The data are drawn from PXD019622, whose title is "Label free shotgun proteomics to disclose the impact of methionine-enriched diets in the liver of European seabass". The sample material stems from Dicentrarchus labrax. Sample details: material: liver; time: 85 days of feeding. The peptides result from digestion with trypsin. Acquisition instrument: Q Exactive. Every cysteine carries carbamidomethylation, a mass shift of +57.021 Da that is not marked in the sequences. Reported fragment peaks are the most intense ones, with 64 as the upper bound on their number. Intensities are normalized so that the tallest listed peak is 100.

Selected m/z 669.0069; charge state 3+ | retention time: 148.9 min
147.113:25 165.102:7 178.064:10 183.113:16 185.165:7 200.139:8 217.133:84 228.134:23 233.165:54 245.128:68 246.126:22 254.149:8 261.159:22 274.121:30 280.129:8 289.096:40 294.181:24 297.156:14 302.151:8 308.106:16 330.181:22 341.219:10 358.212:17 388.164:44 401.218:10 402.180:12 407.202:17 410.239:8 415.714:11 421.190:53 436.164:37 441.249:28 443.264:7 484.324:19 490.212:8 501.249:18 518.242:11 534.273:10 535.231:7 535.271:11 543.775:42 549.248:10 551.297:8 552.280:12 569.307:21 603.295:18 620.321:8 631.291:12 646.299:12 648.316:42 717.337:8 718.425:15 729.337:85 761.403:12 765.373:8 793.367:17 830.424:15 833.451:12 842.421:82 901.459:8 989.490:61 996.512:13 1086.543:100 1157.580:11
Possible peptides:
1. LFCLNLSAPFICQFFK | confident
Mods: only the fixed ones; Molecular formula: C96H141N21O22S2; Matched intensity: 82%; Bond coverage: 14 of 15; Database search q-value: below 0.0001; Precursor neutral mass: 2003.999 Da; Residues the ladder does not order: L1-F2
Matched peaks: 147.11 [y1] | 200.14 [LN-28 internal] | 217.13 [PF-28 internal] | 228.13 [LN internal] | 233.17 [a2] | 245.13 [PF internal] | 246.13 [CL-28 internal] | 261.16 [b2] | 274.12 [CL internal] | 289.10 [CQ internal] | 294.18 [y2] | 308.11 [FC internal] | 341.22 [LNL internal] | 358.21 [PFI internal] | 388.16 [CLN internal] | 402.18 [ICQ internal] | 421.19 [b3] | 436.16 [CQF internal] | 441.25 [y3] | 501.25 [CLNL internal] | 518.24 [PFIC internal] | 534.27 [b4] | 535.23 [FCLN internal] | 543.78 [y8(2+)] | 549.25 [FICQ internal] | 551.30 [y4-18] | 552.28 [y4-17] | 569.31 [y4] | 620.32 [a5] | 631.29 [b5-17] | 646.30 [PFICQ internal] | 648.32 [b5] | 729.34 [y5] | 761.40 [b6] | 793.37 [PFICQF internal] | 830.42 [b7-18] | 842.42 [y6] | 901.46 [b8-18] | 989.49 [y7] | 1086.54 [y8] | 1157.58 [y9]
Apparently also in the isolation window: LVNGPWVMLYDSFPLVR/3 at m/z 669.36, with 484.32 [y4] | 718.43 [y6] | 833.45 [y7] | 996.51 [y8]